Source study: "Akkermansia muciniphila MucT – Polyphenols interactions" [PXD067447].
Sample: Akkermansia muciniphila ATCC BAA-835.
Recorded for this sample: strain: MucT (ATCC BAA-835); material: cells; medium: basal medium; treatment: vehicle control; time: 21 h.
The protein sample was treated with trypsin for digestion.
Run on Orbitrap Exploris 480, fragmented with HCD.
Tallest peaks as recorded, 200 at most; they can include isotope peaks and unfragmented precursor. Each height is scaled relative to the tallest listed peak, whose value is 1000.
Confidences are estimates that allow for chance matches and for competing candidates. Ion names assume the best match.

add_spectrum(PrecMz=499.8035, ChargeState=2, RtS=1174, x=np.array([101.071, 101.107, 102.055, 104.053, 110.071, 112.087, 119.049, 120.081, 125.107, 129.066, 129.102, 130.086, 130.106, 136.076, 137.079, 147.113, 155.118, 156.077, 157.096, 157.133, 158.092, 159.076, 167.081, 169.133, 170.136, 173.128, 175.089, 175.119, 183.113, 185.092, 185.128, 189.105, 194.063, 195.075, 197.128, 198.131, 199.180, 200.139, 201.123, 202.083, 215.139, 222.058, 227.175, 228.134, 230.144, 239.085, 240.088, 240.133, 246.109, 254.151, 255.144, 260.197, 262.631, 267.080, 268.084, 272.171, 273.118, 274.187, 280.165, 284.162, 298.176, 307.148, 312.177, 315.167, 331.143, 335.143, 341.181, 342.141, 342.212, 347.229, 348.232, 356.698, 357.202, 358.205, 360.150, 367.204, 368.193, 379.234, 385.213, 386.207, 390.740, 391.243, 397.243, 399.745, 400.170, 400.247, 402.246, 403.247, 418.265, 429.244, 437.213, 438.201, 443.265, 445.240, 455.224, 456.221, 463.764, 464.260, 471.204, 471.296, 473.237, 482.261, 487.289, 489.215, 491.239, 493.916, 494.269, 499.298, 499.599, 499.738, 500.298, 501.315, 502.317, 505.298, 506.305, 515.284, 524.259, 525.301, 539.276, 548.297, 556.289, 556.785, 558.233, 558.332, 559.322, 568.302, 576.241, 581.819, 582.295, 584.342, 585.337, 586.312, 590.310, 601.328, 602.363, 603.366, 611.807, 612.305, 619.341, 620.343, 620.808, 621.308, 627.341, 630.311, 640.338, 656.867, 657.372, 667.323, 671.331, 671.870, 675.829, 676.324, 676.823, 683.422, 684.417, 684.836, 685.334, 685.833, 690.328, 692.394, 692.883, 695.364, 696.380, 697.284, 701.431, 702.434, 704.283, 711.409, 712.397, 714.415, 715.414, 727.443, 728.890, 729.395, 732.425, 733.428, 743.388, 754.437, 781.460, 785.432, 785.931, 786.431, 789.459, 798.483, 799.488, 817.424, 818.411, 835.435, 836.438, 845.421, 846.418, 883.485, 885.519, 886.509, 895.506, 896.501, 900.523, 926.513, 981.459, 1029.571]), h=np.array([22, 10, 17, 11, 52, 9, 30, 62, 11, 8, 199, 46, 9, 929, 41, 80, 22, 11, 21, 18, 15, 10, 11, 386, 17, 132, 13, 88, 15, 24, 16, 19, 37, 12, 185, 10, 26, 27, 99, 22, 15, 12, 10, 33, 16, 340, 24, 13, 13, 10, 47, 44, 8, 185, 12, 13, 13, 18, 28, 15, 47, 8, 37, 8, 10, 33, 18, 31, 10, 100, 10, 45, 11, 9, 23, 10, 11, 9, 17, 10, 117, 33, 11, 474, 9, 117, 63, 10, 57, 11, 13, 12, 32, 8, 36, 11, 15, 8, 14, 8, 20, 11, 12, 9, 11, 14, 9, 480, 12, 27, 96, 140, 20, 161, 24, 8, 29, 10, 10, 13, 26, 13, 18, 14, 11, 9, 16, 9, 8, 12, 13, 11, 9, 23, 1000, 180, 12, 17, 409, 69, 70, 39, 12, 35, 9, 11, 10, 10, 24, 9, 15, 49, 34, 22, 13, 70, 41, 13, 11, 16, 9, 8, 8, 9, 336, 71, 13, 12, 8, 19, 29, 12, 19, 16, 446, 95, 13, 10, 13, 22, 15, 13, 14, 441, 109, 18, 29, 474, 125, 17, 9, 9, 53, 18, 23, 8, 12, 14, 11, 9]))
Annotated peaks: 175.119 y1, 274.187 y2, 402.246 y3, 602.363 y5, 701.431 y6, 798.483 y7, 399.745 y7++, 885.519 y8, 443.265 y8++, 201.123 b2, 298.176 b3, 397.243 b4, 158.092 y1-NH3, 585.337 y5-NH3, 683.422 y6-H2O, 342.212 y6-H2O++, 781.460 y7-NH3, 390.740 y7-H2O++, 183.113 b2-H2O, 280.165 b3-H2O, 379.234 b4-H2O, 173.128 a2, 284.162 internal SPV, 525.301 internal PVTVQ, 101.071 immonium Q, 112.087 immonium R-NH3, 391.243 y7-H2O++ M+1, 400.247 y7++ M+1, 403.247 y3 M+1, 603.366 y5 M+1, 702.434 y6 M+1, 799.488 y7 M+1
Hits:
1) LSPVTVQVR	near certain
PTMs: none | Molecular formula: C44H79N13O13 | Calculated monoisotopic mass: 997.5920 Da | Share of listed intensity explained: 32% | Bonds covered: 7 of 8 | Protein: Polysaccharide deacetylase (Amuc_1616, B2ULZ2) | Position in protein: 448-456 | Protein's organism: Akkermansia muciniphila | Neutral mass: 997.592 Da | Residues whose order the peaks leave open: T5-V6
Probably mixed in: YCINSASLK/2 at m/z 499.75, with 147.113 y1, 260.197 y2, 267.080 b2, 347.229 y3, 418.265 y4, 505.298 y5, 619.341 y6, 732.425 y7, 835.435 y8